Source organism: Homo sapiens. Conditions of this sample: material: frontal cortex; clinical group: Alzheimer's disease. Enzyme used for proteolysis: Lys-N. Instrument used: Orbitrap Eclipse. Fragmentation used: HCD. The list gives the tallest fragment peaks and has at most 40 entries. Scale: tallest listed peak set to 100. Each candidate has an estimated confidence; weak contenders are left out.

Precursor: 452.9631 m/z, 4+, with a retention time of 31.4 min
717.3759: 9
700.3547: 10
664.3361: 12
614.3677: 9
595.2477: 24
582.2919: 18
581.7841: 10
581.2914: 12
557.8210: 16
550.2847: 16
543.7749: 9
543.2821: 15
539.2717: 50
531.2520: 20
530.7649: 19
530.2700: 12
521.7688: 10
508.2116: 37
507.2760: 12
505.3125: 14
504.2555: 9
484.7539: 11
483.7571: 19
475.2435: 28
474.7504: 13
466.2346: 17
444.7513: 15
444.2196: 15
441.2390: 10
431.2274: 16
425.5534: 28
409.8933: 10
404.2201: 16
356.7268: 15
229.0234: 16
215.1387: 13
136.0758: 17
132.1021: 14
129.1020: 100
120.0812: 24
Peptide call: KLEEAEKAADESERGM(ox)
Chance of being right: 90%
Formula: C72H121N21O31S
Mass error: -1.4 ppm
Intensity explained: 18%
Precursor neutral mass: 1807.823 Da
Peaks accounted for:
* 441.24 = b(8)-H2O²⁺
* 444.22 = y(4)-CH4SO
* 508.21 = y(4)
* 531.25 = y(5)-CH4SO
* 543.28 = b(10)²⁺
* 595.25 = y(5)
* 700.35 = b(6)